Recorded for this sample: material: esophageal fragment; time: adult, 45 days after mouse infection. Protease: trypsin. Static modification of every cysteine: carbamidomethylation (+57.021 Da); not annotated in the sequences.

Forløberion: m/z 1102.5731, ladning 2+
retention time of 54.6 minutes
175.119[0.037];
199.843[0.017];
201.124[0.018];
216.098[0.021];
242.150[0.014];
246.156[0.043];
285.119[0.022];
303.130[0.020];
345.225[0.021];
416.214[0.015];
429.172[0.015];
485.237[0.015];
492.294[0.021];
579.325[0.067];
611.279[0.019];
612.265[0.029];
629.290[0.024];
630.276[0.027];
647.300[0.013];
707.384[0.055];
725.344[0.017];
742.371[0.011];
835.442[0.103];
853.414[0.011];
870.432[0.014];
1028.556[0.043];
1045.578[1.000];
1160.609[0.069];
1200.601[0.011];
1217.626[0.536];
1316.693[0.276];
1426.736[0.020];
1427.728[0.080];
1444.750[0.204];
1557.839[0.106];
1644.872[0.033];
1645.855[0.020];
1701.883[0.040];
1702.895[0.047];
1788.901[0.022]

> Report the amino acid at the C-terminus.
Arginine, symbol R.

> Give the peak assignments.
y1 +R 175.119 | y2 +A 246.156 | y3 +V 345.225 | y4 +F 492.294 | y5 +S 579.325 | y6 +Q 707.384 | y7 +Q 835.442 | y9 +PI 1045.578 | y10 +D 1160.609 | y11 +G 1217.626 | y12 +V 1316.693 | y13 +Q 1444.750 | y14 +L 1557.839 | y15 +S 1644.872 | y16 +G 1701.883 | b2 +IS 201.124 | b4 +NT 416.214 | b7 +SGS 647.300 | y9-NH3 1028.556 | y11-NH3 1200.601 | y13-H2O 1426.736 | y13-NH3 1427.728 | b5-H2O 485.237 | b7-H2O 629.290 | b7-NH3 630.276 | b8-H2O 742.371 | b9-H2O 870.432 | internal-NT 216.098 | internal-LQ 242.150 | internal-SNT-H2O 285.119 | internal-SNT 303.130 | y16 13C 1702.895

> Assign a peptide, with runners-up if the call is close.
1. ISNTSGSLQVGDPIQQSFVAR [very high, 99%]